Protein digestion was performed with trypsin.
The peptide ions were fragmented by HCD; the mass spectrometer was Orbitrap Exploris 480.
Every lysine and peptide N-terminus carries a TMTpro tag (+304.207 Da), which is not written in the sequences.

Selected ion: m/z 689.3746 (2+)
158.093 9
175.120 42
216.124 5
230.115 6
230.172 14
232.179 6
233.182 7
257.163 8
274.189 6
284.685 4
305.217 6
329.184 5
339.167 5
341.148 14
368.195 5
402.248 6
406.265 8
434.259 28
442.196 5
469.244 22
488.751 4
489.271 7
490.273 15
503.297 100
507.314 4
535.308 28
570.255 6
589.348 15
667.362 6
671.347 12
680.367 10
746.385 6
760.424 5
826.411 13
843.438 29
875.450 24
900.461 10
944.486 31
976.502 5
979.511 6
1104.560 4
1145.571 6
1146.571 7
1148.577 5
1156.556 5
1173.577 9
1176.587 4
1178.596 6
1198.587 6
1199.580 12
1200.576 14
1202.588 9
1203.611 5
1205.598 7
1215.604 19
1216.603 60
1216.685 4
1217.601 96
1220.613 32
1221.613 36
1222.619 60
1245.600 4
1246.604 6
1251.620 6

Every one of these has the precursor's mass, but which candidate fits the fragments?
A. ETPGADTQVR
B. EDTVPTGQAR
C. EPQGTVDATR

Chosen: A (ETPGADTQVR). The number of matched b and y ions is 13 for A, 4 for B and 4 for C.

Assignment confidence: 99%
Annotated peaks: {"175.120": "y1+", "274.189": "y2+", "402.248": "y3+", "503.297": "y4+", "746.385": "y7+", "843.438": "y8+", "944.486": "y9+", "434.259": "b1+", "535.308": "b2+", "760.424": "b5+", "875.450": "b6+", "976.502": "b7+", "1104.560": "b8+", "158.093": "y1-NH3+", "257.163": "y2-NH3+", "671.347": "y6-H2O+", "826.411": "y8-NH3+", "406.265": "a1+", "507.314": "a2+", "680.367": "precursor-H2O++", "329.184": "TQV internal", "341.148": "PGAD internal", "442.196": "PGADT internal", "570.255": "PGADTQ internal", "305.217": "intact tag"}